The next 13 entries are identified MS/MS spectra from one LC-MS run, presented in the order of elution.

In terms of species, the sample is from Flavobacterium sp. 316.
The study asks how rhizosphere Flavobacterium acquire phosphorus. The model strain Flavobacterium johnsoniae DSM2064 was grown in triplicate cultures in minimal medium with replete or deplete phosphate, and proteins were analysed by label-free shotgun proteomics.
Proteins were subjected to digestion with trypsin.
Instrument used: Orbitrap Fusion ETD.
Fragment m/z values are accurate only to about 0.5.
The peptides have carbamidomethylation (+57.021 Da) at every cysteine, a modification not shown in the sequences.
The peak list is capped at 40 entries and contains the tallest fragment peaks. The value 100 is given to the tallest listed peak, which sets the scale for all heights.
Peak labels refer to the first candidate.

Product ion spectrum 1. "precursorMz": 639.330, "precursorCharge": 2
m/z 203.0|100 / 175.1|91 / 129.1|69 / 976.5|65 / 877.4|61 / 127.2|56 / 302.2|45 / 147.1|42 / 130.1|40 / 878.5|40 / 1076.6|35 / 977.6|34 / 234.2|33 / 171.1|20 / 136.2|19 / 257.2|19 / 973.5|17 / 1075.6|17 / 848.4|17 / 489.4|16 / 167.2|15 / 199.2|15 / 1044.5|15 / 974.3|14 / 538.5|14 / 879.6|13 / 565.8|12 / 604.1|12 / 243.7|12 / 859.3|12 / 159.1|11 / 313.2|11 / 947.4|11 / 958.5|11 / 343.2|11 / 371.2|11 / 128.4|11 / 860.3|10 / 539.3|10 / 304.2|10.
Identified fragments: y1 147.1 | y2 234.2 | y8 877.4 | y9 976.5 | y10 1075.6 | y10^2 538.5 | y11^2 604.1 | b2 203.0 | b3 302.2 | b9 973.5 | b10 1044.5 | y1-18 129.1 | y9-18 958.5 | a2 175.1 | y8 iso1 878.5 | y9 iso1 977.6
Best candidate: AMVVSAREEASK [high]

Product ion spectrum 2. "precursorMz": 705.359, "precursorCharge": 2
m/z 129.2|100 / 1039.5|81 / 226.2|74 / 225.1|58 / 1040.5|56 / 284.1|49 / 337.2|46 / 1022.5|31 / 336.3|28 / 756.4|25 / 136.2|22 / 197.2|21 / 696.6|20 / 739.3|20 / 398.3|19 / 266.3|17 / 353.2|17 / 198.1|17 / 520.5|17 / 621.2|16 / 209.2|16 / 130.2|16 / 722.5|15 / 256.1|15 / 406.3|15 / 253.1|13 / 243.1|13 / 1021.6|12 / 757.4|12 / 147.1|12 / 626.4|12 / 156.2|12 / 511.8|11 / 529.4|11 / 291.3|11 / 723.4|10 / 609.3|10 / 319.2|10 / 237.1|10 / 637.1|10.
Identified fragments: y1 147.1 | y2 284.1 | y3 398.3 | y4 529.4 | y6 756.4 | y8 1039.5 | y8^2 520.5 | b2 243.1 | y1-18 129.2 | y2-18 266.3 | y8-17 1022.5 | b2-18 225.1 | b2-17 226.2 | b3-18 353.2 | a5 or y5-17 626.4 | y6-17 or a6 739.3 | precursor-18^2 696.6 | y6 iso1 757.4 | y8 iso1 1040.5
Best candidate: QNKPWLNMNHK [high]

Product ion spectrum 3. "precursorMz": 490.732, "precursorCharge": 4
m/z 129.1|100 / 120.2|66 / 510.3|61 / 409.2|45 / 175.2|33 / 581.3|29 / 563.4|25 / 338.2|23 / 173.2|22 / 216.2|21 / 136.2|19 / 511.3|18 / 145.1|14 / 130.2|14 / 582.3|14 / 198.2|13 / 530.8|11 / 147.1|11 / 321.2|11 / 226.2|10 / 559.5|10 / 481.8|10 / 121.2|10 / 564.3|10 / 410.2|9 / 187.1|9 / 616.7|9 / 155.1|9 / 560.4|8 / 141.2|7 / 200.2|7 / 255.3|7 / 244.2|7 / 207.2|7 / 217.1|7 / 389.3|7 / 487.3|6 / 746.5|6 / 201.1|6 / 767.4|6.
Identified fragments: y1 175.2 | y2 338.2 | y3 409.2 | y4 510.3 | y5 581.3 | b2 216.2 | b7 746.5 | b10^2 530.8 | b12^2 616.7 | y2-17 321.2 | y5-18 563.4 | b2-18 198.2 | immonium F 120.2 | immonium Y 136.2 | y3 iso1 410.2 | y4 iso1 511.3 | y5 iso1 582.3
Best candidate: SKTDDQAKADDGFATAYR [high]

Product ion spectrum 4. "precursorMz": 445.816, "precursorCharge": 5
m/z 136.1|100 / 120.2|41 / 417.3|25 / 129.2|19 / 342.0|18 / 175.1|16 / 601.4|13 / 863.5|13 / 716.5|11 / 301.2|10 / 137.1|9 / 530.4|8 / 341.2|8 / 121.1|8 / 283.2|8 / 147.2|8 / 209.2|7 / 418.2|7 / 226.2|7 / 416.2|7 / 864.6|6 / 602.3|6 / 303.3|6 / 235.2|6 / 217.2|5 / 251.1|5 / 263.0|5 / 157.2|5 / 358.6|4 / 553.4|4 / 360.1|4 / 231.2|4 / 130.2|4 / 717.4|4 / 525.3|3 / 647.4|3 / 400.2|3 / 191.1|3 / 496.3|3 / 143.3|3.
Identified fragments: y1 175.1 | y2 303.3 | y3 417.3 | y3^2 209.2 | y4 530.4 | y5 601.4 | y5^2 301.2 | y6 716.5 | y7 863.5 | y8^2 496.3 | y1-18 157.2 | y3-17 400.2 | a2 283.2 | immonium F 120.2 | immonium Y 136.1 | y3 iso1 418.2 | y5 iso1 602.3 | y6 iso1 717.4 | y7 iso1 864.6
Best candidate: YFDYHHAANDKFDAINKR [high]

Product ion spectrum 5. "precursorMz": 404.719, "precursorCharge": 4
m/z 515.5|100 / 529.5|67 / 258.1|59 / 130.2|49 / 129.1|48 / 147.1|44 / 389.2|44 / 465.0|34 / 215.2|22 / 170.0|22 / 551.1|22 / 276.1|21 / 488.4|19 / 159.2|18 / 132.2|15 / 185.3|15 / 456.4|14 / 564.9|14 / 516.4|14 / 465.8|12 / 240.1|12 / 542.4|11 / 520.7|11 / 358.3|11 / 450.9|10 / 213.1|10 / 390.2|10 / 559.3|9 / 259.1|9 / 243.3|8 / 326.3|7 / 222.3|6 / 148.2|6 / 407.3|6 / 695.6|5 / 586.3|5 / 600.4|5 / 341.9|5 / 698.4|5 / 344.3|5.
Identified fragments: y1 147.1 | y2 276.1 | y3 389.2 | y4 488.4 | b5^2 358.3 | b7^2 465.0 | b9^2 564.9 | y1-18 129.1 | b2-17 326.3 | b5-17 698.4 | y9^2 or b8^2 529.5 | y5-17 or b4-17 542.4 | y5 or b4 559.3 | immonium W 159.2 | y3 iso1 390.2
Best candidate: WRTDRVNEAVLEK [high]

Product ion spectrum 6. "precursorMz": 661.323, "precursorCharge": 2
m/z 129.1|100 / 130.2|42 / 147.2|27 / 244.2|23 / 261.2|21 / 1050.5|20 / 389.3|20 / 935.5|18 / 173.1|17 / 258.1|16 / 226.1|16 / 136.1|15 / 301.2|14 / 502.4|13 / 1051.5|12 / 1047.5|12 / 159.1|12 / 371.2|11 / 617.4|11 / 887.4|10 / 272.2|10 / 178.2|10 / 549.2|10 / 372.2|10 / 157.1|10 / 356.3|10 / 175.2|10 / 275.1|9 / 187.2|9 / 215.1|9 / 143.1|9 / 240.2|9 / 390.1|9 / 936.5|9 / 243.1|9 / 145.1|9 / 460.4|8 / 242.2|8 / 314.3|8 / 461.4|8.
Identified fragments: y1 147.2 | y2 261.2 | y3 389.3 | y4 502.4 | y5 617.4 | y8 935.5 | y9 1050.5 | b2 173.1 | b3 272.2 | y1-18 129.1 | y2-18 243.1 | y3-18 371.2 | a2 145.1 | a3 or y2-17 244.2 | y8 iso1 936.5 | y9 iso1 1051.5
Best candidate: DGVDGNFDIKNK [high]

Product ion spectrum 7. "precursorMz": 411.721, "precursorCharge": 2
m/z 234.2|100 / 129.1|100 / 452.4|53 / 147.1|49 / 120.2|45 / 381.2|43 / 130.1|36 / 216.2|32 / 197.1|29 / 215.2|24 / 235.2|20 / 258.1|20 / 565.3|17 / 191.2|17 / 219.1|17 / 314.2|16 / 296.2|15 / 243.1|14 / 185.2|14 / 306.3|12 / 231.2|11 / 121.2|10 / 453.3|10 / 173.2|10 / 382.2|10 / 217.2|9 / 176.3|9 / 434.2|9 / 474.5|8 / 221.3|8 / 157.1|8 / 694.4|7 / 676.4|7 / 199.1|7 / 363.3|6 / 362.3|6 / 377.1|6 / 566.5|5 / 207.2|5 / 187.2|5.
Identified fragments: y1 147.1 | y2 234.2 | y3 381.2 | y4 452.4 | y5 565.3 | y6 694.4 | b2 129.1 | b3 258.1 | y2-18 216.2 | y3-18 363.3 | immonium F 120.2 | y3 iso1 382.2 | y4 iso1 453.3 | y5 iso1 566.5
Best candidate: GAEIAFSK [high]

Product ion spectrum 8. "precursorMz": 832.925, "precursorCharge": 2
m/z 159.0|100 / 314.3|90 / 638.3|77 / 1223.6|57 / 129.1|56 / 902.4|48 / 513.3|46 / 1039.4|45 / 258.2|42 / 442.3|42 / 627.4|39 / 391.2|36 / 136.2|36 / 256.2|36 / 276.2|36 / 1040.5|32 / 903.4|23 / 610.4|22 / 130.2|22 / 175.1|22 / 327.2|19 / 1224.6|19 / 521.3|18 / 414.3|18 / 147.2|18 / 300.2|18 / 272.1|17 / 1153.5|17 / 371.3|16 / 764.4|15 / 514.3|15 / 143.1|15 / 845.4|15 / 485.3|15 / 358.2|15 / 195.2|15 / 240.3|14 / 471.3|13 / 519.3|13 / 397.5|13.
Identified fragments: y1 147.2 | y2 276.2 | y3 391.2 | y4 519.3 | y6 845.4 | y7 902.4 | y8 1039.4 | y10 1223.6 | b2 143.1 | b3 256.2 | b4 442.3 | b5 513.3 | y1-18 129.1 | y2-18 258.2 | a4 414.3 | a5 485.3 | immonium Y 136.2 | immonium W 159.0 | b5 iso1 514.3 | y7 iso1 903.4 | y8 iso1 1040.5 | y10 iso1 1224.6
Best candidate: AALWAIHGYYKDEK [high]

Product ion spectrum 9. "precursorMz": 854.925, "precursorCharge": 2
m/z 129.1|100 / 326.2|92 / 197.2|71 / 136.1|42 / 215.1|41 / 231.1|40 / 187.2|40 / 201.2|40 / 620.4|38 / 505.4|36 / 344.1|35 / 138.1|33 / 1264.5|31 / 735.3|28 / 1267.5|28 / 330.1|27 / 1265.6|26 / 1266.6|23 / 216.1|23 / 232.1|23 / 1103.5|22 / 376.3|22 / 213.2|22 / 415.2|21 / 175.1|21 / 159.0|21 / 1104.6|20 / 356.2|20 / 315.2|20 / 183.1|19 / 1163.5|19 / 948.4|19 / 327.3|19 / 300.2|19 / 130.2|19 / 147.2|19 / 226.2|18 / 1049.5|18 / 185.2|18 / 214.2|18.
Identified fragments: y1 147.2 | y3 376.3 | y9 1103.5 | y10 1266.6 | b2 215.1 | b3 344.1 | y1-18 129.1 | y5-17 620.4 | b2-18 197.2 | b3-18 326.2 | a2 187.2 | a4 415.2 | immonium Y 136.1
Best candidate: ITEVYTDSYFNTKK [fairly high]

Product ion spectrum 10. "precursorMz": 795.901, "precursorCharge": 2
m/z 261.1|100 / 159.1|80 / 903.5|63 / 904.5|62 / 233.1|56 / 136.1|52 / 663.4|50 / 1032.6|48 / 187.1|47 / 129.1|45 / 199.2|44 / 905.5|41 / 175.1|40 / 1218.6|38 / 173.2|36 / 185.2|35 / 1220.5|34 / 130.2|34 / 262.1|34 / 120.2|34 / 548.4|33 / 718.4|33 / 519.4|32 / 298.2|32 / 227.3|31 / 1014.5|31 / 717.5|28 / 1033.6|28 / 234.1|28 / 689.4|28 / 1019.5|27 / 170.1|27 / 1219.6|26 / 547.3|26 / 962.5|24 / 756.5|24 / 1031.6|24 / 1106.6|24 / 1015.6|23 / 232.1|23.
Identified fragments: y1 175.1 | y5 547.3 | y7 717.5 | y9 903.5 | y10 1031.6 | b2 261.1 | a2 233.1 | immonium W 159.1
Best candidate: EMIWQGEGIGTLTR [fairly high]

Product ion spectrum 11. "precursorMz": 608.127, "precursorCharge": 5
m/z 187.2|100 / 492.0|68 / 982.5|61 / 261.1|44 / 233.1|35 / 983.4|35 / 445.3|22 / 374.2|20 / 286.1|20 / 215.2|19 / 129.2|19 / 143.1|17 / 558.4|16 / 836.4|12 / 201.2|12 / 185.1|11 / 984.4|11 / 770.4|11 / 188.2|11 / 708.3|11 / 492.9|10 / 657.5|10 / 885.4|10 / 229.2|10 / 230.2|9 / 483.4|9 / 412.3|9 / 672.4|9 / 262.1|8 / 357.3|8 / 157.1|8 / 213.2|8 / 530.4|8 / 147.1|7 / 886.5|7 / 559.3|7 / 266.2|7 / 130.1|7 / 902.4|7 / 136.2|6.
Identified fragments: y1 147.1 | y3 412.3 | y6 770.4 | y7 885.4 | y8 982.5 | y8^2 492.0 | b2 215.2 | a2 187.2 | y1-18 or y2-18^2 129.2 | immonium Y 136.2 | y8 iso1 983.4
Best candidate: TLPYIALVTKPGVTMADLGIPDDNEHKK [fairly high]

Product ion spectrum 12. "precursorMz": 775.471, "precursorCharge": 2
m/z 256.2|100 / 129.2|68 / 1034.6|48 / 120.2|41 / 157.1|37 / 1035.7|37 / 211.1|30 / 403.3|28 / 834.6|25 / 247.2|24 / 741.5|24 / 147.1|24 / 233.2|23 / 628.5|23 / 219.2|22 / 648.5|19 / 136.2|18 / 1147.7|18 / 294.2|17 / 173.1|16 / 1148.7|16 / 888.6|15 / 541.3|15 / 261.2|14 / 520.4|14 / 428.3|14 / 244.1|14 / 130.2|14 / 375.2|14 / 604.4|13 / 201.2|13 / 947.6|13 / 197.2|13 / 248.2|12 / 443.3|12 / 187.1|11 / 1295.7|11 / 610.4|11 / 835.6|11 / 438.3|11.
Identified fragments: y1 147.1 | y2 294.2 | y4 520.4 | y5 648.5 | y7 834.6 | y8 947.6 | y9 1034.6 | y10 1147.7 | b2 157.1 | b3 256.2 | b4 403.3 | a2 129.2 | a4 375.2 | immonium F 120.2 | y7 iso1 835.6 | y9 iso1 1035.7 | y10 iso1 1148.7
Best candidate: GVVFISIADKLLFK [high]

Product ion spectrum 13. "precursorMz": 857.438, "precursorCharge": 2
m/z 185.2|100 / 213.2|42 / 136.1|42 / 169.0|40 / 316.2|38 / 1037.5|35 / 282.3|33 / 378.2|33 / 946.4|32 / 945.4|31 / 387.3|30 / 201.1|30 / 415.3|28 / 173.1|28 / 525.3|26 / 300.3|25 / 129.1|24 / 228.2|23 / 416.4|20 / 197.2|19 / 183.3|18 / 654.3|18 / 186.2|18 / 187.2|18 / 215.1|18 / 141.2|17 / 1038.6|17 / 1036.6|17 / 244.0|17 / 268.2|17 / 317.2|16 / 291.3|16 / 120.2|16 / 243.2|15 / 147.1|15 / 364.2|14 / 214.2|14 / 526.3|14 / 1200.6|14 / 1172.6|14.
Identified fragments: y1 147.1 | y3 291.3 | y4 378.2 | y5 525.3 | y6 654.3 | y8 945.4 | y10 1172.6 | b2 213.2 | b3 300.3 | y1-18 129.1 | b3-18 282.3 | a2 185.2 | immonium F 120.2 | immonium Y 136.1
Best candidate: VISLENIYQEFSSGK [high]